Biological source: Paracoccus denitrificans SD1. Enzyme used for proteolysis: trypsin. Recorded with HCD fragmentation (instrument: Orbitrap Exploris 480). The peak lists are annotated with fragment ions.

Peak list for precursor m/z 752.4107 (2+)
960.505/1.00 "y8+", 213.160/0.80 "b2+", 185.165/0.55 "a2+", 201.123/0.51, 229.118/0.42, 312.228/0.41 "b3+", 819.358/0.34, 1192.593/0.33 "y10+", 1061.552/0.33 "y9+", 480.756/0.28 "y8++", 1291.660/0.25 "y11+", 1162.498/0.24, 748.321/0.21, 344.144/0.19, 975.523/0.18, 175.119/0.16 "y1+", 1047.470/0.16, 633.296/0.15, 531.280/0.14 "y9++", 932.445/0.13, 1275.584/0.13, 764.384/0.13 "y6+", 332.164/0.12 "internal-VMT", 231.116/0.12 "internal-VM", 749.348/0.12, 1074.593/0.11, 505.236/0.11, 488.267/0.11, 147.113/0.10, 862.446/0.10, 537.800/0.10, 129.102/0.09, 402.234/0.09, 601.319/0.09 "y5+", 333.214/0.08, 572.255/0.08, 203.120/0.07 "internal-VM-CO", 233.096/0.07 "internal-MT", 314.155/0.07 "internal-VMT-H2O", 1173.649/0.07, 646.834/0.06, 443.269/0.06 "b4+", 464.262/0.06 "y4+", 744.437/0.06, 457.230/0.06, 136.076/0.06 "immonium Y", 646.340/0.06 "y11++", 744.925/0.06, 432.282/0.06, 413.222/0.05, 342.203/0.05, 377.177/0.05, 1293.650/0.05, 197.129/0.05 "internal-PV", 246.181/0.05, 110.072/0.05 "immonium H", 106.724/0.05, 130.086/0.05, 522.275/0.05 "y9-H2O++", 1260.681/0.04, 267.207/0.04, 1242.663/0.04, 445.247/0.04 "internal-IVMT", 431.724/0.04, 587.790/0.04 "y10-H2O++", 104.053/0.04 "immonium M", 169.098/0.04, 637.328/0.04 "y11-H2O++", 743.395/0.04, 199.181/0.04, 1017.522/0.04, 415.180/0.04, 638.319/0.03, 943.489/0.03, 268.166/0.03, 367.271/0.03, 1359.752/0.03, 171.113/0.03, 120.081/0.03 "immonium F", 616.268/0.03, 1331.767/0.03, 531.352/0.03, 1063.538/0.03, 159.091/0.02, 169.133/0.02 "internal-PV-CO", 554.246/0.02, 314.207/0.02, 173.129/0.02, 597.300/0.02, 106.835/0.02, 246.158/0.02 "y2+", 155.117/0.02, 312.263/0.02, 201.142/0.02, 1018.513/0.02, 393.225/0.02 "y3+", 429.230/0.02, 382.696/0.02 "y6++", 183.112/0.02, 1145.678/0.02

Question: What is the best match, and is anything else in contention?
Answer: VIVMTPVYHAFAR, probability 99%

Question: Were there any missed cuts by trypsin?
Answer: None present.

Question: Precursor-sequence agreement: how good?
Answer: theoretical_mz=752.4107; error=0.0 ppm.

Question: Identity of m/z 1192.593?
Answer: For m/z 1192.593, the assignment is y10+: the last 10 residues (MTPVYHAFAR), charge 1+.